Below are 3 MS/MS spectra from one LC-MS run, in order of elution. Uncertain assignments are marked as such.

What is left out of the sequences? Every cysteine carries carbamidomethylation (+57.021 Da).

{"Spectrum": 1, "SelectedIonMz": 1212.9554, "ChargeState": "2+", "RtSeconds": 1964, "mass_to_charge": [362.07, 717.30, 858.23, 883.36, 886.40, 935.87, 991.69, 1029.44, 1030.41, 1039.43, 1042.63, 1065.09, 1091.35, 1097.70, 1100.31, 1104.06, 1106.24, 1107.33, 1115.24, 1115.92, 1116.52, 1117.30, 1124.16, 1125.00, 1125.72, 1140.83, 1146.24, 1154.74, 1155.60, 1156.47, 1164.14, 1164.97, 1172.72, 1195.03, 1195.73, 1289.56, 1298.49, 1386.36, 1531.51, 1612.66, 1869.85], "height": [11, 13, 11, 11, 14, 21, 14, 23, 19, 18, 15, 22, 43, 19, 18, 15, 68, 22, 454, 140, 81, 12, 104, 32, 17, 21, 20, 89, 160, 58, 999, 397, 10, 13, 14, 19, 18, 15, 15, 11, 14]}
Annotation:
ion	m/z
y7	883.36
b10-H3PO4	1029.44
b10-H3PO4 isotope	1030.41
y8	1039.43
b20-H3PO4(2+)	1091.35
y9	1154.74
prec-H3PO4(2+)	1164.14
b13	1386.36
Potential peptides:
- AEEEGGS[Phospho]EEEGSDRS[Phospho]PQESKK - 40%
- AEEEGGSEEEGS[Phospho]DRS[Phospho]PQESKK - 20%
- AEEEGGS[Phospho]EEEGSDRSPQES[Phospho]KK - 15%
- AEEEGGSEEEGS[Phospho]DRSPQES[Phospho]KK - 5%

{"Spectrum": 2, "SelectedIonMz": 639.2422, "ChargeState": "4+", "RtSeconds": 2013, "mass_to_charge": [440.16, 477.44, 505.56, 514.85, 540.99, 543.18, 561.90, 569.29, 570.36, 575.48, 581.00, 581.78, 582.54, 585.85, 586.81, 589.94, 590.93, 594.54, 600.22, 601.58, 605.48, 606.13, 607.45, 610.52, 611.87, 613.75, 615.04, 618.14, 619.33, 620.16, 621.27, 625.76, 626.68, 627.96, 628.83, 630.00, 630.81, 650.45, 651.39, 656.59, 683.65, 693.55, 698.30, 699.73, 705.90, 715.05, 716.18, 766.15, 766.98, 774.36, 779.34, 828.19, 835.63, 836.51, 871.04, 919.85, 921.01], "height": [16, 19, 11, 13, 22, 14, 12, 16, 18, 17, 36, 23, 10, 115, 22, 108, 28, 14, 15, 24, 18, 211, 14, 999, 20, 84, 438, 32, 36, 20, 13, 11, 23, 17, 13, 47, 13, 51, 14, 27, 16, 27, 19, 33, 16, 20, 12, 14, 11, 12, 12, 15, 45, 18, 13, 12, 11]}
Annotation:
ion	m/z
y10(2+)	585.85
y16(3+)	613.75
prec-H3PO4(4+)	615.04
b11-H2O(2+)	619.33
Potential peptides:
- EKAEEEGGS[Phospho]EEEGSDRS[Phospho]PQESK - 45%
- EKAEEEGGS[Phospho]EEEGSDRSPQES[Phospho]K - 20%
- EKAEEEGGSEEEGSDRS[Phospho]PQES[Phospho]K - 15%
- EKAEEEGGS[Phospho]EEEGS[Phospho]DRSPQESK - 5%

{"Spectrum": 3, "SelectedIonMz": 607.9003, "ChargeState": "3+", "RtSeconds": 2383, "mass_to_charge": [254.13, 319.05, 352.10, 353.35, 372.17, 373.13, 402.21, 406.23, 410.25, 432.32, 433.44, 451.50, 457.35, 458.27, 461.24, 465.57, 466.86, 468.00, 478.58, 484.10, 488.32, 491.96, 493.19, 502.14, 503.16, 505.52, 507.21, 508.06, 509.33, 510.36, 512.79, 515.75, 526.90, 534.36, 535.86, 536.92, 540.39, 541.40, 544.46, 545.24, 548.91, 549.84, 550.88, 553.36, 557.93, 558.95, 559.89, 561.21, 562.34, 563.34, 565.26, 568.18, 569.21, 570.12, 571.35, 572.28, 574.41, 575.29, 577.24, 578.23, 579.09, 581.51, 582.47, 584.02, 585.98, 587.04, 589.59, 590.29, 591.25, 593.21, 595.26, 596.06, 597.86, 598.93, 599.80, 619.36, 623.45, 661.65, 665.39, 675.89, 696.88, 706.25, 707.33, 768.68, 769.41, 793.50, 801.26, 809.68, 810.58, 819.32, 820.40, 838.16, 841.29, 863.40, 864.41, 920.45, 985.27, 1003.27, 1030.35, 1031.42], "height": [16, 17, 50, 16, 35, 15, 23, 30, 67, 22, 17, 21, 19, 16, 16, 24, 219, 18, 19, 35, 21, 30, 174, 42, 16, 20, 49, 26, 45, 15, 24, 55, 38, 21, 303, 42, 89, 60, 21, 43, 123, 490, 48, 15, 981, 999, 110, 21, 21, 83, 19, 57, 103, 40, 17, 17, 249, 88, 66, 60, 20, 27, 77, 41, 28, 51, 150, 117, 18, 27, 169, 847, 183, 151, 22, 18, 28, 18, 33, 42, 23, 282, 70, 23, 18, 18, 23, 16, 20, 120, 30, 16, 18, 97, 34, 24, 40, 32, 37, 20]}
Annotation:
ion	m/z
b9-H2O(2+)	493.19
b10-H2O(2+)	549.84
b10(2+)	558.95
b11-H3PO4(2+)	574.41
y5	577.24
y6	706.25
y6 isotope	707.33
b7	801.26
y7	819.32
y7 isotope	820.40
y8	920.45
b9	1003.27
Potential peptides:
- ESS[Phospho]DSTNTTIEDEDAK - 40%
- ES[Phospho]SDSTNTTIEDEDAK - 30%
- ESSDS[Phospho]TNTTIEDEDAK - 20%

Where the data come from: Sample organism: Mus musculus. Global hippocampal phosphoproteome profiling of the 5XFAD familial Alzheimer's disease mouse model versus wild-type mice across three ages (three, six and nine months) with equal numbers of males and females. These runs belong to the nine-month time point. Recorded for this sample: material: hippocampus; time: 9 months of age; extract: TiO2-enriched phosphopeptides. Proteolysis was carried out with trypsin. Run on LTQ Orbitrap Elite, fragmented with CID. Fragment tolerance: 0.5 m/z.